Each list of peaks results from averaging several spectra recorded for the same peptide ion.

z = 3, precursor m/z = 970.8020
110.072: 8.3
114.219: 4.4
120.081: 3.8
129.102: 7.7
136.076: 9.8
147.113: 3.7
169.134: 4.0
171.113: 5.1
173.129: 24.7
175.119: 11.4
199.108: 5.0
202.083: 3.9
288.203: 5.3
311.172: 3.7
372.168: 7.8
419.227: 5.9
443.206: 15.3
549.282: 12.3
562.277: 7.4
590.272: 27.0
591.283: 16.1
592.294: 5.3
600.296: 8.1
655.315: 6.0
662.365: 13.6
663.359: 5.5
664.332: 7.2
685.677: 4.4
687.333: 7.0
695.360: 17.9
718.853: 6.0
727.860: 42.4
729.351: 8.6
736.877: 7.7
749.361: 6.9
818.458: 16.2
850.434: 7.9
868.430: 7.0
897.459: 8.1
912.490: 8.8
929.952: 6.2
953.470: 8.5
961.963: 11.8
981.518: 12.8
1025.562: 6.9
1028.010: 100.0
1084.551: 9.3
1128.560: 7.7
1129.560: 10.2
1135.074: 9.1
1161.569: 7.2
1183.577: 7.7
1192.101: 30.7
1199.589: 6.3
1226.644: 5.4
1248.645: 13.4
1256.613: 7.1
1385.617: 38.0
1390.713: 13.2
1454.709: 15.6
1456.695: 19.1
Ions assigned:
| m/z | ion |
|---|---|
| 727.860 | y13++ |
| 590.272 | b5 |
| 1456.695 | b14 |
| 818.458 | y7 |
| 591.283 | b11-H2O++ |
| 1454.709 | y13 |
| 443.206 | b4 |
| 662.365 | y5 |
| 1390.713 | y13-CH4SO |
| 981.518 | y8 |
| 549.282 | y4 |
| 175.119 | y1 |
| 1129.560 | y9 13C |
| 136.076 | imm Y |
| 110.072 | imm H |
| 897.459 | b8 |
| 600.296 | b11++ |
| 372.168 | b3 |
| 1128.560 | y9 |
| 562.277 | a5 |
| 664.332 | b13++ |
| 1256.613 | y11 |
| 687.333 | b6 |
| 1199.589 | b11 |
| 718.853 | y13-H2O++ |
| 655.315 | b13-H2O++ |
| 663.359 | y5 13C |
| 288.203 | y2 |
| 171.113 | internal PT-CO |
| 199.108 | internal PT |
| 202.083 | internal NS |
| 120.081 | imm F |
Rank 1: AYHAFPPLTNSAGEPTGAM(+15.99)YGVLNM(+15.99)LR, confident
Calculated mass: 2909.3840 Da
Cleavages seen: 16 of 26
Order taken from the database: A1-H3, P7-L8, T9-S11, A12-G13, P15-T16, G17-A18, G21-V22, N24-M25

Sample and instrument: The sample was obtained from Escherichia coli. Fragmentation was done with HCD.